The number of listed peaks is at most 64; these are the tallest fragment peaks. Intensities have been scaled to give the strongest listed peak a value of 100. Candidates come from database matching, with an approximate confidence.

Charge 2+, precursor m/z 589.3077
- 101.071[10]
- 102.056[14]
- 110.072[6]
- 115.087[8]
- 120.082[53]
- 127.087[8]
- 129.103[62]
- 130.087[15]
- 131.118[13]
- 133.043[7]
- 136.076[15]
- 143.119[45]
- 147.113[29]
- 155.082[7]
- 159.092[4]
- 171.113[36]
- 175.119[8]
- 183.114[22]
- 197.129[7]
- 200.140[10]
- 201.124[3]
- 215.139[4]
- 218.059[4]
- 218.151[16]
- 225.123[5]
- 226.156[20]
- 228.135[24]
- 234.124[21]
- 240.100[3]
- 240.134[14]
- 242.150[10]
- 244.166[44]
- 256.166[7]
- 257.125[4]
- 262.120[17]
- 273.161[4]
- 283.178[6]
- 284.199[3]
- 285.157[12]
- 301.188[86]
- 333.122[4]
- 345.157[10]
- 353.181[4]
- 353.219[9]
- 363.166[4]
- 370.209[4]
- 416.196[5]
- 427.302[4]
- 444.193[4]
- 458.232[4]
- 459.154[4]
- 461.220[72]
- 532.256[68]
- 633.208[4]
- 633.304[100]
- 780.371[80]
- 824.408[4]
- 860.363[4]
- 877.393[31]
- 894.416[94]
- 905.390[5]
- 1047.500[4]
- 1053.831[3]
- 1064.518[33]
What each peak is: 147.11 = y1 +K, 244.17 = y2 +P, 301.19 = y3 +G, 461.22 = y4 +C(+57.02), 532.26 = y5 +A, 633.30 = y6 +T, 780.37 = y7 +F, 894.42 = y8 +N, 1064.52 = y10 +GI, 171.11 = b2 +LG, 284.20 = b3 +I, 129.10 = y1-H2O, 130.09 = y1-NH3, 226.16 = y2-H2O, 283.18 = y3-H2O, 444.19 = y4-NH3, 877.39 = y8-NH3, 1047.50 = y10-NH3, 143.12 = a2, 127.09 = int(GP-CO), 155.08 = int(GP), 200.14 = int(IN-CO), 218.06 = int(C(+57.02)G), 228.14 = int(IN), 234.12 = int(NF-CO), 262.12 = int(NF), 285.16 = int(GIN), 333.12 = int(TAC(+57.02)), 345.16 = int(NFT-H2O), 363.17 = int(NFT), 120.08 = imm F, 133.04 = imm C(cam)
Top candidate: LGINFTAC(+57.02)GPK
Conf.: firm, 99%
Modifications: carbamidomethylation on C8 | Molecular formula: C52H84N14O15S | Calculated monoisotopic mass: 1176.5961 Da | Backbone bonds with an ion: 10 of 10 | Source protein: Ornithine carbamoyltransferase (argI, A0A0B7GUI7) | Order not shown by the fragments: none

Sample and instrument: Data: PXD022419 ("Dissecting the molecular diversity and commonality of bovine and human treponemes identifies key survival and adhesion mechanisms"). Cell pellets lysed in SDS/DTT with heating and sonication, FASP digestion with trypsin, desalted; nanoLC on a 50 cm C18 column with a 90 min gradient; Q Exactive data-dependent top-10 HCD. Peptides were produced with trypsin as the protease. Mass spectrometer used: Q Exactive.